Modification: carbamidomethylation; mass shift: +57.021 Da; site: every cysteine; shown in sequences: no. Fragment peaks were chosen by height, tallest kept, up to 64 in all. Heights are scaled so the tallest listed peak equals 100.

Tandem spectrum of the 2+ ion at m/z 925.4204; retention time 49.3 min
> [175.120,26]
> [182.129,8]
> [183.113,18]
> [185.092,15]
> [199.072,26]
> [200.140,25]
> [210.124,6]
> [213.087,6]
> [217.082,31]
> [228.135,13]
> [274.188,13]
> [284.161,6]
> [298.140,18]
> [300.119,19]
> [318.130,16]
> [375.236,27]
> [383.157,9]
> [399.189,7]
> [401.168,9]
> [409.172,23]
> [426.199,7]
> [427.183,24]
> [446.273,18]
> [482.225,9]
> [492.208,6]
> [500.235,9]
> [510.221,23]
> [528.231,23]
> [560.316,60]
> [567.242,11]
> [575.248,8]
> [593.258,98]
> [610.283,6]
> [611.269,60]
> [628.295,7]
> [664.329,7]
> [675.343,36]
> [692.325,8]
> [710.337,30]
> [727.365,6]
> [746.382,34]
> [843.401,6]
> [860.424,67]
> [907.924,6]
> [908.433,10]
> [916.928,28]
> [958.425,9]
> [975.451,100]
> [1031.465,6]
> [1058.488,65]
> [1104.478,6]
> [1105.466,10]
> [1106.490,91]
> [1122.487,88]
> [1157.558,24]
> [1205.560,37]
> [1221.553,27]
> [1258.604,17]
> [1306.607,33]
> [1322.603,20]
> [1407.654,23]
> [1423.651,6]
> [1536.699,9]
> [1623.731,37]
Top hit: [Gln->pyro-Glu]-QVSETTVM[Oxidation]DNADNATVR, probable, 90%
PTMs: cyclisation to pyroglutamate on the N-terminus and oxidation on M8
Molecular formula: C73H120N22O32S
Calculated mass: 1848.8160 Da
Backbone bonds with an ion: 14 of 16
Source protein: Putative lipoprotein (PBR_1365, D8DUP2)
Organism: Segatella baroniae
Order not shown by the fragments: Q1-S3
Labelled peaks: 175.120 -> y1, 274.188 -> y2, 375.236 -> y3, 446.273 -> y4, 560.316 -> y5, 675.343 -> y6, 746.382 -> y7, 860.424 -> y8, 975.451 -> y9, 1122.487 -> y10, 1221.553 -> y11, 1322.603 -> y12, 1423.651 -> y13, 298.140 -> b3, 427.183 -> b4, 528.231 -> b5, 843.401 -> y8-NH3, 958.425 -> y9-NH3, 1058.488 -> y10-CH4SO, 1104.478 -> y10-H2O, 1105.466 -> y10-NH3, 1157.558 -> y11-CH4SO, 1258.604 -> y12-CH4SO, 409.172 -> b4-H2O, 510.221 -> b5-H2O, 710.337 -> b7-H2O, 183.113 -> a2, 399.189 -> a4, 500.235 -> a5, 199.072 -> SE-H2O internal, 217.082 -> SE internal, 300.119 -> SET-H2O internal, 318.130 -> SET internal

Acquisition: The sample under study is from Segatella baroniae B14. Prevotella bryantii B14 was grown anaerobically with or without monensin (ethanol vehicle control) and sampled over 72 h for label-free proteomics. The design compares monensin-treated and control cultures across time points, with triplicate cultures. Conditions of this sample: strain: B14; material: cells; medium: M2-B. For digestion, trypsin was used. MS/MS on Q Exactive HF, fragmentation by HCD.